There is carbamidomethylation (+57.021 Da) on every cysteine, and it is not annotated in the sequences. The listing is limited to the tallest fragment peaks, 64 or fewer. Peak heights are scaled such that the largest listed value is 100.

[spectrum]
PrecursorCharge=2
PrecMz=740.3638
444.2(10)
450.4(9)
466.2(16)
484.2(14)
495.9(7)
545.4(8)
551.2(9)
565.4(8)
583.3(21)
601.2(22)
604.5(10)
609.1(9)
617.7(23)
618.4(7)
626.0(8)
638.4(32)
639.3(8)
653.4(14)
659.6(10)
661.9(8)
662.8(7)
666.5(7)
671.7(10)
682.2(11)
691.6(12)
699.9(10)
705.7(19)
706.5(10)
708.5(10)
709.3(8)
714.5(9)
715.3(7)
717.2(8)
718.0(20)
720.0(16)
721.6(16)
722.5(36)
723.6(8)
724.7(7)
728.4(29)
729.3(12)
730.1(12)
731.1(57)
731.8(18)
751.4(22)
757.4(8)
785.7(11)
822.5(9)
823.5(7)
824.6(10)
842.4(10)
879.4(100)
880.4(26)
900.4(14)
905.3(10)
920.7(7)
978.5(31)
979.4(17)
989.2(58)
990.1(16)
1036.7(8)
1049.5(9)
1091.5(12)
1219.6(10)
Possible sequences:
- EDGSLVGALSTDTSK, high, 99%
Modifications: none | Elemental formula: C60H102N16O27 | Backbone bonds with an ion: 8 of 14 | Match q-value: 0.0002 | Organism: Ceratopteris richardii | Neutral mass: 1478.713 Da
Labelled peaks:
551.2,y5
638.4,y6
751.4,y7
822.5,y8
879.4,y9
978.5,y10
1091.5,y11
618.4,y13++
601.2,b6
842.4,b9
484.2,b5-H2O
583.3,b6-H2O
731.1,p-H2O++
639.3,y6 iso1
880.4,y9 iso1
979.4,y10 iso1

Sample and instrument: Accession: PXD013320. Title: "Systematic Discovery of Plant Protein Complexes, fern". This one is from Ceratopteris richardii. Digested with trypsin. Instrument: Orbitrap Fusion. Fragment m/z values are accurate only to about 0.5.